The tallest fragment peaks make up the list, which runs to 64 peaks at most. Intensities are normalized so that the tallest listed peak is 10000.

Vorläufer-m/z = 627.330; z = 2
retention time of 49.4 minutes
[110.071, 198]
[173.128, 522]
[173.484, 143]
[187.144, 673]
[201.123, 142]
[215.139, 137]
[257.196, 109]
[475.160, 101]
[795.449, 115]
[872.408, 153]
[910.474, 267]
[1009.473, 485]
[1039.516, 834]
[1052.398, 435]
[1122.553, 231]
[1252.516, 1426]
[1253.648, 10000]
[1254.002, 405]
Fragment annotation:
  795.449 y6
  910.474 y7
  1039.516 y8
  215.139 b2
  872.408 b7
  1009.473 b8
  1122.553 b9
  187.144 a2
  1253.648 precursor
  110.071 Imm-H
Peptide call: TLEDQERHLL
Match confidence: 99%
Calculated monoisotopic mass: 1252.6412 Da
Organism: Homo sapiens
Precursor neutral mass: 1252.645 Da
Residues whose order the peaks leave open: T1-L2, Q5-R7

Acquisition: The sample material stems from Homo sapiens. Recorded for this sample: run type: fraction series; strain: SK-N-MC expressing HLA-A*02:01; material: cells; health: Ewing sarcoma; treatment: untreated; extract: HLA class I peptides (bb7.2 immunoprecipitation); fraction: 9. No protease was used to prepare these peptides. Mass spectrometer: Orbitrap Fusion.